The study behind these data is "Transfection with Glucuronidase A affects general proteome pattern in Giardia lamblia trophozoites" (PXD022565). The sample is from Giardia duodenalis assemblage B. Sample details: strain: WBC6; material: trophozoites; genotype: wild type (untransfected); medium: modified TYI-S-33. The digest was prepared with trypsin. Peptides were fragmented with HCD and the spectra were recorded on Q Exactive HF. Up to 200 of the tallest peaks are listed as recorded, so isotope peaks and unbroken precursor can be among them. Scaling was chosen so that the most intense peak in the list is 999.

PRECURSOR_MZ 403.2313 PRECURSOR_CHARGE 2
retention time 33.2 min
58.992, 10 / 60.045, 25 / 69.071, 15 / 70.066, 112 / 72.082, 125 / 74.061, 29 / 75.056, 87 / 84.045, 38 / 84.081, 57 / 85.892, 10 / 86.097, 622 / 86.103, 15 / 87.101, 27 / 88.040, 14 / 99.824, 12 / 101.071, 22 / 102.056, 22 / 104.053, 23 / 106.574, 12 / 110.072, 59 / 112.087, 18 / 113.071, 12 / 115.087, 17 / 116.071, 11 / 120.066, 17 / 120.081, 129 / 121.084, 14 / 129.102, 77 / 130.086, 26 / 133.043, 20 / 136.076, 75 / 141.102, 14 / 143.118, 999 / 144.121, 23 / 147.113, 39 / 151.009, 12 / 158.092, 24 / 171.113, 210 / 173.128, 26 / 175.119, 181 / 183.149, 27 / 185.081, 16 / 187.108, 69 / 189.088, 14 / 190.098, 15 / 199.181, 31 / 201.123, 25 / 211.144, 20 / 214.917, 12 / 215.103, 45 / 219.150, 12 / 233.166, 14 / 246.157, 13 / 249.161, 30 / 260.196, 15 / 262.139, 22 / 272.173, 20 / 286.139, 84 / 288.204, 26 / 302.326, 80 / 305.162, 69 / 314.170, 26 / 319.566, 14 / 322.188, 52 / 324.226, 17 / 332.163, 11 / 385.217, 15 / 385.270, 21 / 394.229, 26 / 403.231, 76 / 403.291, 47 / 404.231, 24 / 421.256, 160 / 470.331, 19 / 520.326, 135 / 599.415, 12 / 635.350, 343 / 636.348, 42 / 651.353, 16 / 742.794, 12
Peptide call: GIDVVFR (prob. 99%)
Modifications: none; Chemical formula: C37H60N10O10; Intensity explained: 70%; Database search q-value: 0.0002; Protein: Nitroreductase Fd-NR2 (QR46_4001, A0A132NPJ4); Protein's organism: Giardia duodenalis; Residues whose order the peaks leave open: G1-I2
Peak identities: imm V 72.082; imm L/I 86.097; imm L/I M+1 87.101; imm D 88.040; imm R-NH3 112.087; imm F 120.081; imm F M+1 121.084; a2 143.118; a2 M+1 144.121; y1-NH3 158.092; b2 171.113; y1 175.119; internal DV-CO 187.108; internal DV 215.103; b3 286.139; y2-NH3 305.162; internal DVV 314.170; y2 322.188; precursor-H2O(2+) 394.229; precursor(2+) 403.231; y3 421.256; y4 520.326; y5 635.350; y5 M+1 636.348